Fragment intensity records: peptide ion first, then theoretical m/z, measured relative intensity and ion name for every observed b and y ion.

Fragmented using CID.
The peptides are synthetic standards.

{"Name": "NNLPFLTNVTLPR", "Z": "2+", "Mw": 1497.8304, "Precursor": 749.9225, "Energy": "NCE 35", "ions": [[1270.752, 2, "y11"], [1227.673, 16, "b11"], [1157.668, 100, "y10"], [1114.589, 10, "b10"], [1060.615, 2, "y9"], [1013.541, 5, "b9"], [914.473, 2, "b8"], [913.547, 3, "y8"], [800.430, 13, "b7"], [699.415, 13, "y6"], [692.901, 1, "y12²⁺"], [635.880, 11, "y11²⁺"], [586.298, 1, "b5"], [585.372, 4, "y5"], [579.338, 8, "y10²⁺"], [486.303, 8, "y4"], [385.256, 13, "y3"], [342.177, 23, "b3"], [272.172, 14, "y2"], [229.093, 9, "b2"]]}

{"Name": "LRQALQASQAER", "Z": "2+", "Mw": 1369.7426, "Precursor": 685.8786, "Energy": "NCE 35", "ions": [[1196.638, 100, "b11"], [1101.565, 78, "y10"], [1067.596, 23, "b10"], [996.559, 28, "b9"], [973.506, 45, "y9"], [902.469, 45, "y8"], [868.500, 17, "b8"], [789.385, 51, "y7"], [781.468, 26, "b7"], [710.431, 29, "b6"], [661.326, 50, "y6"], [629.337, 18, "y11²⁺"], [598.823, 4, "b11²⁺"], [590.289, 29, "y5"], [582.372, 21, "b5"], [551.286, 2, "y10²⁺"], [534.301, 7, "b10²⁺"], [503.257, 8, "y4"], [498.783, 3, "b9²⁺"], [487.257, 4, "y9²⁺"], [469.288, 11, "b4"], [451.738, 2, "y8²⁺"], [434.754, 4, "b8²⁺"], [398.251, 8, "b3"], [395.196, 2, "y7²⁺"], [391.238, 4, "b7²⁺"], [375.199, 8, "y3"], [355.719, 2, "b6²⁺"], [304.162, 4, "y2"], [270.192, 19, "b2"]]}

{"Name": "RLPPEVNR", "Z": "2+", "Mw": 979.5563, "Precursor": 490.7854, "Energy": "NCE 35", "ions": [[824.462, 60, "y7"], [806.452, 40, "b7"], [711.378, 100, "y6"], [692.409, 32, "b6"], [614.326, 15, "y5"], [593.341, 98, "b5"], [517.273, 5, "y4"], [464.298, 10, "b4"], [412.735, 27, "y7²⁺"], [403.730, 2, "b7²⁺"], [388.230, 90, "y3"], [367.245, 8, "b3"], [356.193, 52, "y6²⁺"], [307.666, 8, "y5²⁺"], [289.162, 5, "y2"], [270.192, 32, "b2"], [175.119, 27, "y1"]]}

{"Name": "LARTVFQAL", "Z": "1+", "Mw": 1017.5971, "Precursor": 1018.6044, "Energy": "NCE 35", "ions": [[905.520, 100, "y8"], [887.510, 24, "b8"], [834.483, 13, "y7"], [816.473, 17, "b7"], [688.414, 6, "b6"], [541.346, 3, "b5"], [478.266, 3, "y4"], [442.277, 2, "b4"], [341.230, 4, "b3"]]}

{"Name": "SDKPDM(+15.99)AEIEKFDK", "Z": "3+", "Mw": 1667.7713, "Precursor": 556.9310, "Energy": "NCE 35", "ions": [[1132.483, 9, "b10"], [1003.440, 4, "b9"], [979.509, 6, "y8"], [908.472, 11, "y7"], [890.356, 35, "b8"], [791.377, 2, "y13²⁺"], [779.430, 46, "y6"], [761.313, 100, "b7"], [733.863, 6, "y12²⁺"], [704.327, 16, "b12²⁺"], [690.276, 16, "b6"], [669.816, 6, "y11²⁺"], [666.346, 59, "y5"], [630.792, 13, "b11²⁺"], [621.290, 5, "y10²⁺"], [566.745, 2, "b10²⁺"], [563.776, 4, "y9²⁺"], [543.241, 37, "b5"], [537.303, 41, "y4"], [502.224, 12, "b9²⁺"], [490.258, 51, "y8²⁺"], [454.740, 9, "y7²⁺"], [445.682, 16, "b8²⁺"], [428.214, 12, "b4"], [409.208, 22, "y3"], [390.219, 24, "y6²⁺"], [381.160, 10, "b7²⁺"], [345.642, 6, "b6²⁺"], [331.161, 2, "b3"], [272.124, 4, "b5²⁺"], [269.155, 8, "y4²⁺"], [262.140, 9, "y2"], [214.611, 2, "b4²⁺"], [205.108, 1, "y3²⁺"]]}